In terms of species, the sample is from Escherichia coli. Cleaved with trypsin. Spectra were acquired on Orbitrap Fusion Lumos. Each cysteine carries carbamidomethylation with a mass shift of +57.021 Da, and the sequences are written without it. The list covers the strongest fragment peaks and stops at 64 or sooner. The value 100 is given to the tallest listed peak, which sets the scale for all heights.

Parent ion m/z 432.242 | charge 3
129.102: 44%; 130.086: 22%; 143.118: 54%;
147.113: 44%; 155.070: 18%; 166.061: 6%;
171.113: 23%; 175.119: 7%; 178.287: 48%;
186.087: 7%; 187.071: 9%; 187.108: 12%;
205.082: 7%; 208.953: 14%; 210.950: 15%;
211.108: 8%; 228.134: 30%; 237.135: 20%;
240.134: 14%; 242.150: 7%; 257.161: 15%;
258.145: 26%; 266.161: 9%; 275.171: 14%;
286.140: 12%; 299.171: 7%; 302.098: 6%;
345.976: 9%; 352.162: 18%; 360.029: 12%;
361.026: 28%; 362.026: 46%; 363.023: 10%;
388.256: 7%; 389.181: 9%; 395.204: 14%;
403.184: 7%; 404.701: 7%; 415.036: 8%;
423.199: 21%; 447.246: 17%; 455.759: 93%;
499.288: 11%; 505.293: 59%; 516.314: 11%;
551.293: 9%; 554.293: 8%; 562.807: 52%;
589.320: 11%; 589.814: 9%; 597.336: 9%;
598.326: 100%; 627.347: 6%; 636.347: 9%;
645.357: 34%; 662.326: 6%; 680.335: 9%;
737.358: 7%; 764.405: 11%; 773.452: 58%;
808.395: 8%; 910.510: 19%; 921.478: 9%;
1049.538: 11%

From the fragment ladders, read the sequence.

The precursor sits at m/z 432.242 with charge 3+, so the neutral mass is 1293.704 Da.

The y series goes from the C-terminus, and its starting value is water plus a proton (19.018):
y1 147.113: +128.095 = K
y2 275.171: +128.058 = Q
y3 388.256: +113.085 = L/I
y4 516.314: +128.058 = Q
y5 645.357: +129.043 = E
y6 773.452: +128.095 = K
y7 910.510: +137.058 = H
Beyond the last y ion, up to the whole peptide (MH+): 384.20 = residues left unassigned

b ladder as read from the N-terminus, with a proton (1.007) as the base:
b2 171.113: +170.106 = a mass that would fit A + V, or G + L/I
b3 286.140: +115.027 = D

From b 286.140, y 910.510 and the neutral mass: 99.07 = V

These singly charged ions give only part of the sequence: {170.106}DVHKEQLQK. L is written for L/I.

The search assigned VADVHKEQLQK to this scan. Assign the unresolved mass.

- VA: calculated 170.106, observed 170.106
Whole peptide: calculated 1293.704 Da, measured 1293.704.

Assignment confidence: near certain
Peak annotations: 598.326 (y10^2+); 455.759 (y7^2+); 505.293 (y8^2+); 773.452 (y6); 143.118 (a2); 562.807 (y9^2+); 129.102 (y1-H2O); 147.113 (y1); 645.357 (y5); 258.145 (a3); 171.113 (b2); 130.086 (y1-NH3); 423.199 (int(ADVH)); 237.135 (int(VH)); 910.510 (y7); 352.162 (int(DVH)); 447.246 (y7-NH3^2+); 257.161 (y2-H2O); 275.171 (y2); 395.204 (int(HKE)); 286.140 (b3); 499.288 (y4-NH3); 516.314 (y4); 589.320 (y10-H2O^2+); 187.071 (int(AD)); 266.161 (int(HK)); 589.814 (y10-NH3^2+); 554.293 (y9-NH3^2+); 388.256 (y3); 242.150 (int(QL)); 627.347 (y5-H2O)